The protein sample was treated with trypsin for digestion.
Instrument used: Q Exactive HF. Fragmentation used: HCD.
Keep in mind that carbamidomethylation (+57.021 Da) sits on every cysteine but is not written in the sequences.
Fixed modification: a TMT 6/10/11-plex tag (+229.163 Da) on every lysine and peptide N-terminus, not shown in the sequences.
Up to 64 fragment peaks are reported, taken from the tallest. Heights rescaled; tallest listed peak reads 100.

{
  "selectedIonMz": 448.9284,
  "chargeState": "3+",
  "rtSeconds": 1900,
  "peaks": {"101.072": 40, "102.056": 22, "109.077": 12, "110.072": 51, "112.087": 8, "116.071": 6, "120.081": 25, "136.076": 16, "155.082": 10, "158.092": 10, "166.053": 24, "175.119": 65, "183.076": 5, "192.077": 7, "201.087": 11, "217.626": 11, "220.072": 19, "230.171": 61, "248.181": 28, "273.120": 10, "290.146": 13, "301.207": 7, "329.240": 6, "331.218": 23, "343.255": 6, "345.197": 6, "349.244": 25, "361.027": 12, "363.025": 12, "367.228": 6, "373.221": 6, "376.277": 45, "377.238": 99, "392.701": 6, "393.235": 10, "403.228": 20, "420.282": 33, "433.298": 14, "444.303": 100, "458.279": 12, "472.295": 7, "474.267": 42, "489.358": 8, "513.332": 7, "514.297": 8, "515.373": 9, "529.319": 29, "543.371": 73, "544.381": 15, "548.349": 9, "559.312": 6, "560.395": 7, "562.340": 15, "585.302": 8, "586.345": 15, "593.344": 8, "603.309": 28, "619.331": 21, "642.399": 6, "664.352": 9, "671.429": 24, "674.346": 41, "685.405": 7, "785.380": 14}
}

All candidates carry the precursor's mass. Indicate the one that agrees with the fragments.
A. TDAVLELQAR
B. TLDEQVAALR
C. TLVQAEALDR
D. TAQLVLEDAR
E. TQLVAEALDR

The answer is C, TLVQAEALDR. Matched fragment ions of the b and y series: 2 for A, 3 for B, 10 for C, 3 for D and 8 for E.

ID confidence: secure, 99%
Peak labels: 175.119 = y1 | 290.146 = y2 | 403.228 = y3 | 474.267 = y4 | 603.309 = y5 | 674.346 = y6 | 331.218 = b1 | 444.303 = b2 | 543.371 = b3 | 671.429 = b4 | 158.092 = y1-NH3 | 273.120 = y2-NH3 | 585.302 = y5-H2O | 785.380 = y7-NH3 | 392.701 = y7-H2O++ | 515.373 = a3 | 101.072 = immonium Q | 102.056 = immonium E | 112.087 = immonium R-NH3 | 230.171 = intact tag